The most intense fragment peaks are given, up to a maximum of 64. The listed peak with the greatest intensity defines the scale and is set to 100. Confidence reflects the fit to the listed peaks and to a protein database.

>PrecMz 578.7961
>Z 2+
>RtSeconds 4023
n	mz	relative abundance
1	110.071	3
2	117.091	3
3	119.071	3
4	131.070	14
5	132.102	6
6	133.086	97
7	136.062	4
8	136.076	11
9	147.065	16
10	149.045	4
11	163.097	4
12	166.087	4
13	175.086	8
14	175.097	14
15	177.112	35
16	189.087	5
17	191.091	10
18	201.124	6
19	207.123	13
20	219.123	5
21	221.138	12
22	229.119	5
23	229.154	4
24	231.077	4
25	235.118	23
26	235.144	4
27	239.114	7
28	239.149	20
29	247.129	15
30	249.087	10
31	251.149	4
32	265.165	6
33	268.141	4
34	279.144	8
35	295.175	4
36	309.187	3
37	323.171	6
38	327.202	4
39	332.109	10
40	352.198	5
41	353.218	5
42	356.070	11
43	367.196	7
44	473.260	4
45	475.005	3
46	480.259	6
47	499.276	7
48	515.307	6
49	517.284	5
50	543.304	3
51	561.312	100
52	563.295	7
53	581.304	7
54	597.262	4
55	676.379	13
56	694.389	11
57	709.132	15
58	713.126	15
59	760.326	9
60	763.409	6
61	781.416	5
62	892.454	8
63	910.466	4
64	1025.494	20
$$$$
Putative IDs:
* THLQTISEDL	near certain, 99%
Formula: C49H81N13O19 | Precursor mass error: +0.4 ppm | Intensity explained: 18% | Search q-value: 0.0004 | Protein: Protein MTSS 1 (MTSS1, O43312) | Protein positions: 217-226 | Organism: Homo sapiens | Observed mass: 1155.578 Da
Fragment assignments: b_9 1025.494; y_2 247.129; b_6-H2O 676.379; b_6 694.389; b_8-H2O 892.454; b_5-H2O 563.295; b_5 581.304; b_2 239.114; y_1 132.102; b_4 480.259; b_7-H2O 763.409; b_3 352.198; y_2-H2O 229.119; b_7 781.416; b_8 910.466; immonium H 110.071

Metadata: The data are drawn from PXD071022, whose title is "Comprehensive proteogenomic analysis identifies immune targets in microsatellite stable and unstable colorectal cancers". Species sampled: Homo sapiens. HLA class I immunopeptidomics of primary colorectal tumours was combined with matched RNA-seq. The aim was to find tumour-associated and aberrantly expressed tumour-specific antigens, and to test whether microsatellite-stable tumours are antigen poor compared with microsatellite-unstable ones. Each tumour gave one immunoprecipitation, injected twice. The sample: material: primary tumor tissue (colon); clinical group: colorectal adenocarcinoma; extract: HLA class I peptides (W6/32 immunoprecipitation). No enzymatic digestion preceded the measurement of these peptides. The instrument was Orbitrap Ascend.